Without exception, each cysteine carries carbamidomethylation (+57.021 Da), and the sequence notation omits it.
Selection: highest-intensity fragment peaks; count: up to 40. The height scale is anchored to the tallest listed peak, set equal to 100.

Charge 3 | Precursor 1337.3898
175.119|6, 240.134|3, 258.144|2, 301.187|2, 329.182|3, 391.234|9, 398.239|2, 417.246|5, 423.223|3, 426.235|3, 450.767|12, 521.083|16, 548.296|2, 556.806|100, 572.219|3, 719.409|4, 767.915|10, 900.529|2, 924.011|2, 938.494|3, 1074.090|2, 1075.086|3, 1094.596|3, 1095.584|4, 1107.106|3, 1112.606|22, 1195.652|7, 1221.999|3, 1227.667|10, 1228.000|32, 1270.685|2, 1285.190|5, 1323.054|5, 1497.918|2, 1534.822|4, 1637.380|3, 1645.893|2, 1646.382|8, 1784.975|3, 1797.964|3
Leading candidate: LSGAPPPVPPASVRPCLTPAPTPTIPPIDPDVLRDLER with an M+1 precursor 40% / something unlisted 60%
Ions assigned:
556.806  y9++
1112.606  y9+
450.767  y7++
767.915  y13++
391.234  internal-PPPV
1646.382  y30++ iso1
175.119  y1+
417.246  y3+
719.409  b8+
1095.584  y9-NH3+
1534.822  y13+
1797.964  b18+
240.134  b3-H2O+
329.182  b4+
423.223  internal-PPID
1094.596  y9-H2O+
1637.380  y30-NH3++
426.235  b5+
301.187  a4+
398.239  a5+
900.529  y7+
258.144  b3+
548.296  y9-NH3++
1645.893  y30++

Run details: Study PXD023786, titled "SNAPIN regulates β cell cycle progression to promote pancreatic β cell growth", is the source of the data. The origin of the sample is Mus musculus. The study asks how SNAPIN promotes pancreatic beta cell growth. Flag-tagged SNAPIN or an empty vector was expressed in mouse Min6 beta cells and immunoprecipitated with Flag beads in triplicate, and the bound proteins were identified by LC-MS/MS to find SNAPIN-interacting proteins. Anti-Flag immunoprecipitation eluates from Min6 cells were reduced with DTT, alkylated with iodoacetamide, digested with trypsin on 10 kDa filters (FASP), desalted on StageTips, and analysed by shotgun LC-MS/MS on an Orbitrap Fusion Lumos. Conditions of this sample: strain: Min6; material: pancreatic beta cell line cells; treatment: anti-Flag pull-down; extract: Flag immunoprecipitation eluate. Enzymatic digestion was performed using trypsin. The instrument was Orbitrap Fusion Lumos, and the fragmentation method was HCD.